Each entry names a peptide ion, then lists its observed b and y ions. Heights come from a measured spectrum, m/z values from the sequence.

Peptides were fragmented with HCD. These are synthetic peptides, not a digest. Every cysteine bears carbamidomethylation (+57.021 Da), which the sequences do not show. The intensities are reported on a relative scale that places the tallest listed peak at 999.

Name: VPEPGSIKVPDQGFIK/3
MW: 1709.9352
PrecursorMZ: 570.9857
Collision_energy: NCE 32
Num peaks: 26
147.113 100 y1
197.128 130 b2
260.197 60 y2
326.171 90 b3
402.716 270 y7 2+
404.732 80 b8 2+
407.265 10 y3
452.250 30 y8 2+
454.266 40 b9 2+
464.287 40 y4
516.298 20 y9 2+
567.277 10 b6
592.345 130 y5
616.356 20 y11 2+
644.867 60 y12 2+
680.361 40 b7
693.393 999 y13 2+
707.372 40 y6
757.914 70 y14 2+
804.425 480 y7
806.441 150 y15 2+
808.456 60 b8
903.493 90 y8
907.525 10 b9
1031.588 60 y9
1385.779 20 y13

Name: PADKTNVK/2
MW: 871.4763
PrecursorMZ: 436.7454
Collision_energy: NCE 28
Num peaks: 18
147.113 539 y1
169.097 599 b2
246.181 110 y2
284.124 320 b3
295.187 30 y5 2+
314.158 30 b6 2+
352.701 90 y6 2+
360.224 100 y3
363.693 100 b7 2+
388.219 430 y7 2+
412.219 170 b4
461.272 300 y4
513.267 60 b5
589.367 290 y5
627.310 110 b6
704.394 999 y6
726.378 340 b7
775.431 939 y7

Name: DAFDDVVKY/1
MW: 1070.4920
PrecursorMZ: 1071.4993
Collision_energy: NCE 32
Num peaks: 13
187.071 130 b2
310.176 509 y2
334.140 350 b3
409.245 230 y3
449.167 320 b4
508.313 80 y4
564.194 999 b5
623.340 70 y5
663.262 609 b6
738.367 30 y6
762.330 90 b7
885.435 20 y7
956.472 30 y8

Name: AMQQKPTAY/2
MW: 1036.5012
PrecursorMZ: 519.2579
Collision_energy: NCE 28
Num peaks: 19
182.081 999 y1
203.085 569 b2
253.118 320 y2
331.143 300 b3
354.166 20 y3
393.202 50 b7 2+
418.219 729 y7 2+
428.721 80 b8 2+
451.219 440 y4
459.202 160 b4
483.739 370 y8 2+
579.314 490 y5
587.297 50 b5
684.350 20 b6
707.372 490 y6
785.397 170 b7
835.431 619 y7
856.435 340 b8
966.471 20 y8

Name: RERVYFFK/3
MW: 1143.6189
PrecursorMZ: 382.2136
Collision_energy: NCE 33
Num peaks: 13
147.113 346 y1
221.630 333 b3 2+
271.164 240 b4 2+
286.151 80 b2
294.181 133 y2
352.696 999 b5 2+
426.230 706 b6 2+
441.250 53 y3
442.252 53 b3
499.764 173 b7 2+
604.313 27 y4
704.384 146 b5
851.452 120 b6

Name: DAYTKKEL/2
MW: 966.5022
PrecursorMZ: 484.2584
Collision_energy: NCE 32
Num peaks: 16
132.102 258 y1
187.071 603 b2
261.145 34 y2
309.695 86 y5 2+
350.135 172 b3
389.239 706 y3
391.226 999 y6 2+
418.711 190 b7 2+
426.745 448 y7 2+
451.182 138 b4
517.334 482 y4
618.382 947 y5
707.372 103 b6
781.445 551 y6
836.415 138 b7
852.483 17 y7